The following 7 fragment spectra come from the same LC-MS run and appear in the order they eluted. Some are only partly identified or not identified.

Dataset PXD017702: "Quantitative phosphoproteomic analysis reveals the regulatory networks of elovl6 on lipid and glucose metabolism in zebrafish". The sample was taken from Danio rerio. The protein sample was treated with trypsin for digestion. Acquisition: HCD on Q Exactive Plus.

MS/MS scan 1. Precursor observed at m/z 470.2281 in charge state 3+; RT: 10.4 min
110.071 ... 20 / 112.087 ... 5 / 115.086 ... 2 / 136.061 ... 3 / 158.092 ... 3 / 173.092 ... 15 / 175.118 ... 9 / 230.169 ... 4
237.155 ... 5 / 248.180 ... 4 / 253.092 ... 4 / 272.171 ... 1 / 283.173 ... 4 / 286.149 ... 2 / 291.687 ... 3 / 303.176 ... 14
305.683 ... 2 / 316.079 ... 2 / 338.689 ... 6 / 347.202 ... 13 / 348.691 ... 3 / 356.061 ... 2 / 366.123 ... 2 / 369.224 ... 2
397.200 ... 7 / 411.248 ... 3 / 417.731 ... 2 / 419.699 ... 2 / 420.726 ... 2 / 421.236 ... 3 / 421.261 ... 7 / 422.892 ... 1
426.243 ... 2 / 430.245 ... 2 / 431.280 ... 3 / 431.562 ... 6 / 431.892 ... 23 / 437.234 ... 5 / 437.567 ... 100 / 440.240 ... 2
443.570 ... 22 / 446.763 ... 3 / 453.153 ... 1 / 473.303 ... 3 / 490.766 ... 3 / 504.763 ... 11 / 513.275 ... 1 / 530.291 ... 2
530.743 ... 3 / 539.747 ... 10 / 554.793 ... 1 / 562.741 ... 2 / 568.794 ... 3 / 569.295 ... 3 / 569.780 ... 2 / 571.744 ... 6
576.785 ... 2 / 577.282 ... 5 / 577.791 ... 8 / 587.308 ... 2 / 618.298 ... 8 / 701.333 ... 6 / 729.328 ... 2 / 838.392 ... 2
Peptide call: [+229.1629]-SRHT[+79.9663]WEQR
Estimated probability: 0.99
Not ruled out: -
Marked peaks:
precursor-H3PO4+++	437.567
imm(H)	110.071
y2+	303.176
b4-H3PO4++	347.202
b6-H3PO4++	504.763
y1+	175.118
y4+	618.298
y5-H3PO4+	701.333
b2++	237.155
imm(R-NH3)	112.087
tag ion	230.169
b2+	473.303
b7-H3PO4++ isotope	569.295
b7-H3PO4++	568.794
y1-NH3+	158.092
b5-H3PO4++	440.240
y6-H3PO4++	419.699
b3++	305.683
y2-NH3+	286.149
y6-H3PO4+	838.392

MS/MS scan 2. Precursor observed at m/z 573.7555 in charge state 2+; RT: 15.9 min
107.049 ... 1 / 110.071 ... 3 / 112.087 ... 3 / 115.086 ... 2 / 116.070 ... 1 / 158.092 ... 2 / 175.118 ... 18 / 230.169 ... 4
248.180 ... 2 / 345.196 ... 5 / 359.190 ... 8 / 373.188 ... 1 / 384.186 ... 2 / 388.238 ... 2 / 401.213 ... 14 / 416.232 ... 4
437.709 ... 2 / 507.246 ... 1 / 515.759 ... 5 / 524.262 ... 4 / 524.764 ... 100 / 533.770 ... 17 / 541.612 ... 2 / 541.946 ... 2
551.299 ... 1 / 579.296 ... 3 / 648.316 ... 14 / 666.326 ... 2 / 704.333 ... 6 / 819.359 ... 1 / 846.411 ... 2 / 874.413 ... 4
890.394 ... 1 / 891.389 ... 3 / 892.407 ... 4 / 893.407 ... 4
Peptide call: [+229.1629]-DAYS[+79.9663]PER
Estimated probability: 0.99
Not ruled out: -
Marked peaks:
precursor-H3PO4++	524.764
y1+	175.118
b4-H3PO4+	648.316
y3+	401.213
y6-H3PO4+	704.333
b1+	345.196
b6-H3PO4+	874.413
tag ion	230.169
b2+	416.232
imm(R-NH3)	112.087
b3+	579.296
y1-NH3+	158.092
y3-NH3+	384.186
a2+	388.238
a3+	551.299

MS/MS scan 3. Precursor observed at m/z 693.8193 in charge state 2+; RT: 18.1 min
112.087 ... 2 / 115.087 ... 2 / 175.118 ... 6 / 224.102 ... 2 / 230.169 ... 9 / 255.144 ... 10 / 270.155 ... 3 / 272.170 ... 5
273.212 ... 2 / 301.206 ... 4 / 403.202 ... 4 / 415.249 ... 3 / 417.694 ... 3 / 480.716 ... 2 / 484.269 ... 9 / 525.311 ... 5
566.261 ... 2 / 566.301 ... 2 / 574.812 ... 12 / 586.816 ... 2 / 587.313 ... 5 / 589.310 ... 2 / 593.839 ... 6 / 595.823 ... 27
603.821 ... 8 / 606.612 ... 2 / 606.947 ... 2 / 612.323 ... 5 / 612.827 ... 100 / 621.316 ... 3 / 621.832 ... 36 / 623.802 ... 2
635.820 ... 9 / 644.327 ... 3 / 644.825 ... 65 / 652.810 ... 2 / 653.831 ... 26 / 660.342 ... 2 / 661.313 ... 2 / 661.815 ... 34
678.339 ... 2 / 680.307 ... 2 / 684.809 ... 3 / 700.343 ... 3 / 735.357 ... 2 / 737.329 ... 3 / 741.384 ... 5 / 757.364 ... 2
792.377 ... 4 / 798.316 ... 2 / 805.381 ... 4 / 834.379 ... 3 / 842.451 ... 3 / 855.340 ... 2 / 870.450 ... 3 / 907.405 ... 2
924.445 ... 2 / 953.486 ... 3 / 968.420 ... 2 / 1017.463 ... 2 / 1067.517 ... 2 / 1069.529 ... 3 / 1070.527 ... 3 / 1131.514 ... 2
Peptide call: [+229.1629]-ANS[+79.9663]SEGLM[+15.9949]PR
Estimated probability: 0.98
Not ruled out: -
Marked peaks:
precursor-H3PO4++	644.825
precursor-CH4SO++	661.815
y2-NH3+	255.144
b3-H3PO4+	484.269
tag ion	230.169
y1+	175.118
y2+	272.170
y5-CH4SO+	525.311
y7-CH4SO+	741.384
b1+	301.206
y7+	805.381
b7-H3PO4+	870.450
b5-H3PO4+	700.343
b2+	415.249
precursor-H2O++	684.809
a1+	273.212
y5+	589.310
b7+	968.420
imm(R-NH3)	112.087
b6-H3PO4+	757.364
b5+	798.316
b6+	855.340

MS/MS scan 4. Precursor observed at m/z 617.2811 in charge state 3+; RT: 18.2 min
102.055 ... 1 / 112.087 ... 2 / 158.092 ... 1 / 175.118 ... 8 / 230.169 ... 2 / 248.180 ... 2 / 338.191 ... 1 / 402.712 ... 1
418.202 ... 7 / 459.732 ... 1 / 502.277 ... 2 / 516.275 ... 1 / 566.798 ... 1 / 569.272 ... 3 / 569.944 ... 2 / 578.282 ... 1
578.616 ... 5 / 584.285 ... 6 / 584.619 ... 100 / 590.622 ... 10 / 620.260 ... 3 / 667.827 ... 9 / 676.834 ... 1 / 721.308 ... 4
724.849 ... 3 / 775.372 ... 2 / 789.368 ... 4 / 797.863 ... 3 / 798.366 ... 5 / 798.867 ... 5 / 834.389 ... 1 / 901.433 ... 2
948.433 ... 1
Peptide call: [+229.1629]-GYS[+79.9663]RENLTSDNER
Estimated probability: 0.99
Not ruled out: -
Marked peaks:
precursor-H3PO4+++	584.619
b10-H3PO4++	667.827
y1+	175.118
y3+	418.202
y6+	721.308
b12-H3PO4++	789.368
y5+	620.260
b11-H3PO4++	724.849
tag ion	230.169
imm(R-NH3)	112.087
imm(E)	102.055
b8-H3PO4++	566.798
b4-H3PO4++	338.191
y7+	834.389
b5-H3PO4++	402.712
b7-H3PO4++	516.275
y1-NH3+	158.092
b6-H3PO4++	459.732
y8+	948.433

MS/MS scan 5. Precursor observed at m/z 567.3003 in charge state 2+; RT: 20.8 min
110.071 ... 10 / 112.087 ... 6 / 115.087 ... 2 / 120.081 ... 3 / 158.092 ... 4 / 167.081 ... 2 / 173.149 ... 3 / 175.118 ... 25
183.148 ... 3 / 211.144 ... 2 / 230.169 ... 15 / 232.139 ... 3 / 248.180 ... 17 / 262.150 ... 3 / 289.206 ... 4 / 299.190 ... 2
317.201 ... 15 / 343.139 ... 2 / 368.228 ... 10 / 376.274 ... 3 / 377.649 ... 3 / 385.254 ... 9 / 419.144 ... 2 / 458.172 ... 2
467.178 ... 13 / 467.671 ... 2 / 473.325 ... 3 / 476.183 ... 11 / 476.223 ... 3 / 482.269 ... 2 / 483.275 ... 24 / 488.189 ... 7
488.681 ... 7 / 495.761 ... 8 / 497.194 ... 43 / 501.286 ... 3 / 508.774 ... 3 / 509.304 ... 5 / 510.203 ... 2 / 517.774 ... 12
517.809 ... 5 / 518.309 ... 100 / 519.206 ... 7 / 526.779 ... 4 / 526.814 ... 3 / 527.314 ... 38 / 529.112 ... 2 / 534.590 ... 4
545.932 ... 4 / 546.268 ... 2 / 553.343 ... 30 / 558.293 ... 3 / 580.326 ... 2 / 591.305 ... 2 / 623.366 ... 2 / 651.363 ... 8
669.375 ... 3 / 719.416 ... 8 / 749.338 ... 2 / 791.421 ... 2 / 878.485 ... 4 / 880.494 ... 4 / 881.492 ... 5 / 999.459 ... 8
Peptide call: [+229.1629]-SPS[+79.9663]PAPLR
Estimated probability: 0.98
Not ruled out: -
Marked peaks:
precursor-H3PO4++	518.309
y5+	553.343
y1+	175.118
b3-H3PO4+	483.275
b1+	317.201
tag ion	230.169
y3-NH3+	368.228
y3+	385.254
y7-H3PO4+	719.416
b5-H3PO4+	651.363
imm(R-NH3)	112.087
a1+	289.206
y1-NH3+	158.092
precursor-H2O++	558.293
internal PL-CO	183.148
b5+	749.338
internal PL	211.144
b4-H3PO4+	580.326

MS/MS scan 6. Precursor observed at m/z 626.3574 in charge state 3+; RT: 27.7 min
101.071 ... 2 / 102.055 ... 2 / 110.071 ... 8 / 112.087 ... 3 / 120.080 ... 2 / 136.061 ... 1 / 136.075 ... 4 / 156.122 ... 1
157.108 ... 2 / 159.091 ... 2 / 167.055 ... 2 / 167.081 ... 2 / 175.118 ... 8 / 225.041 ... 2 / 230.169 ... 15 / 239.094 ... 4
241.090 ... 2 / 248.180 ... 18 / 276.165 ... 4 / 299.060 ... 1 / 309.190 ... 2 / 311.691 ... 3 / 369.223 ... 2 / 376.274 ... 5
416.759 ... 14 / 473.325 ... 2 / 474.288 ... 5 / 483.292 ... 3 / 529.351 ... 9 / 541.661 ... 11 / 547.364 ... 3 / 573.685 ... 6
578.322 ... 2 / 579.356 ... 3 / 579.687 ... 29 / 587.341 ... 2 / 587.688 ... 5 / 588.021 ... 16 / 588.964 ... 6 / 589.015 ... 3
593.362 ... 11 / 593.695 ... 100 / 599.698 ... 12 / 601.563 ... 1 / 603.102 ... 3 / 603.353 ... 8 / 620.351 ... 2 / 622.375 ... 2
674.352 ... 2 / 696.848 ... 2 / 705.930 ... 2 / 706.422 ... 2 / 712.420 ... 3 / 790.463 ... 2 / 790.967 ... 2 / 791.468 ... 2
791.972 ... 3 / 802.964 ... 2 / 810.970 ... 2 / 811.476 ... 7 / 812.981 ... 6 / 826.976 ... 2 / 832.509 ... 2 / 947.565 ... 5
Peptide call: [+229.1629]-SFK[+229.1629]GS[+79.9663]PLPRPPR
Estimated probability: 0.80
Not ruled out: [+229.1629]-S[+79.9663]FK[+229.1629]GSPLPRPPR, 0.10
The fragments leave the site open.
Marked peaks (first sequence):
precursor-H3PO4+++	593.695
tag ion	230.169
y7++	416.759
y1+	175.118
b5-H3PO4++	474.288
b5-H3PO4+	947.565
b7-H3PO4++	579.356
y5++	311.691
imm(R-NH3)	112.087
y3+	369.223
y7+	832.509
imm(F)	120.080
y5+	622.375
precursor-H2O+++	620.351
b9-H3PO4++	705.930
y1-H2O+	157.108

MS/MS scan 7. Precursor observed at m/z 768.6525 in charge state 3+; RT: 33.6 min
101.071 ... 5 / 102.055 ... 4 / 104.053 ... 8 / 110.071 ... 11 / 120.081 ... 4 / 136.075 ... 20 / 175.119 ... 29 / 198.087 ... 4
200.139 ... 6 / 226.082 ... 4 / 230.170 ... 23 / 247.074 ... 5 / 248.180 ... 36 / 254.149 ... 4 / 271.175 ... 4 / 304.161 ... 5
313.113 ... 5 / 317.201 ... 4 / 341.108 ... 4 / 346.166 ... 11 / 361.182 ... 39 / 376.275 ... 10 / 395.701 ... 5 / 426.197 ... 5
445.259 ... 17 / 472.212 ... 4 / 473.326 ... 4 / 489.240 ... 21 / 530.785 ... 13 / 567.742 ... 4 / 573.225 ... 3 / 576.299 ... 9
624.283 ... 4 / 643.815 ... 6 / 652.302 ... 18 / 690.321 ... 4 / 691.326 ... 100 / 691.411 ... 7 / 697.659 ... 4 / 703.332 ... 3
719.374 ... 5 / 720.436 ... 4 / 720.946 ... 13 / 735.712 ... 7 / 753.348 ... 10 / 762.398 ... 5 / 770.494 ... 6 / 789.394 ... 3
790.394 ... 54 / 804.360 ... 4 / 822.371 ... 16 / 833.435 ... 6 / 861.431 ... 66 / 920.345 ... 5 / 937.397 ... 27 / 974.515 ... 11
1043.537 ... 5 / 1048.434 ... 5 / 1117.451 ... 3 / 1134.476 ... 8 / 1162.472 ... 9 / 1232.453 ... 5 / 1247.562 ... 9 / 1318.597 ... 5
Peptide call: [+229.1629]-SQMDVALS[+79.9663]QDS[+79.9663]TYQGER
Estimated probability: 0.98
Not ruled out: -
Marked peaks:
b4+	691.326
b6+	861.431
b5+	790.394
y3+	361.182
y1+	175.119
y8-H3PO4+	937.397
tag ion	230.170
y4+	489.240
imm(Y)	136.075
y5+	652.302
b2+	445.259
y7-H3PO4+	822.371
b7+	974.515
y6+	753.348
b3+	576.299
imm(M)	104.053
a6+	833.435
imm(Q)	101.071
y7+	920.345
b8-H3PO4+	1043.537
y2+	304.161
a5+	762.398
y10-H3PO4+	1232.453
internal MD	247.074
y4-NH3+	472.212
imm(E)	102.055
b1+	317.201